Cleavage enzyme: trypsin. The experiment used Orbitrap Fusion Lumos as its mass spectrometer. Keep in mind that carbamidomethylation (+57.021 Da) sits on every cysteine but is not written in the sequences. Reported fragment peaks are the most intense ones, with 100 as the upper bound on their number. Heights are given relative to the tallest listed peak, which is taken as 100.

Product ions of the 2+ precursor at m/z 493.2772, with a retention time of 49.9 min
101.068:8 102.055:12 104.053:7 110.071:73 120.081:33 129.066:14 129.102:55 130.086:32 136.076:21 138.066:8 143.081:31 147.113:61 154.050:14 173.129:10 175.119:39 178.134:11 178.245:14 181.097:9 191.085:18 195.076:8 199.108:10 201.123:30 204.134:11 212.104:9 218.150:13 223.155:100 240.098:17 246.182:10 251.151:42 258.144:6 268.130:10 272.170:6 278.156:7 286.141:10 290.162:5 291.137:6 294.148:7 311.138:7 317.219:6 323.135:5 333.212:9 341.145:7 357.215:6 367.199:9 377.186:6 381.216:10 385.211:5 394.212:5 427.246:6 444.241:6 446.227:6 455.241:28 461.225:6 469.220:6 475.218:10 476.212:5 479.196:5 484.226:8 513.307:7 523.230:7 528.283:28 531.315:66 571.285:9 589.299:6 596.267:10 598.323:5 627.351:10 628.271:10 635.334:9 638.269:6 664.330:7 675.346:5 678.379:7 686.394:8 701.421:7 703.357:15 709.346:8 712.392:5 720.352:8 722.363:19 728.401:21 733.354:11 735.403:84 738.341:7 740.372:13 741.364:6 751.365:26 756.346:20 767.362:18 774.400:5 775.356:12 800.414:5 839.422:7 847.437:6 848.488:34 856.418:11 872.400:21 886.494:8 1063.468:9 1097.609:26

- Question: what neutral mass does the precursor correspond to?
  984.540 Da; that is (m/z − 1.00728) times 2.

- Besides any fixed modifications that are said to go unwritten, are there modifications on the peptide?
  Negative.

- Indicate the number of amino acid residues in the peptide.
  9 residues in total.

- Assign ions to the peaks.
  147.113 -> y1, 246.182 -> y2, 333.212 -> y3, 531.315 -> y5, 678.379 -> y6, 735.403 -> y7, 848.488 -> y8, 251.151 -> b2, 455.241 -> b4, 740.372 -> b7, 129.102 -> y1-H2O, 130.086 -> y1-NH3, 513.307 -> y5-H2O, 290.162 -> b3-H2O, 635.334 -> b6-H2O, 722.363 -> b7-H2O, 223.155 -> a2, 427.246 -> a4, 181.097 -> internal PT-H2O, 199.108 -> internal PT, 268.130 -> internal PTS-H2O, 286.141 -> internal PTS, 385.211 -> internal PTSV, 110.071 -> H immonium, 120.081 -> F immonium

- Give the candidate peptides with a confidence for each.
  {"HIGFPTSVK": "99%"}

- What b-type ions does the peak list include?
  b2, b4 and b7.

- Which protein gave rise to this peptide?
  UBA domain-containing protein (g.20828, A0A1B6FPC1, Cuerna arida), residues 137 to 145.

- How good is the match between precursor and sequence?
  Calculation gives m/z 493.2769, hence an error of +0.6 ppm.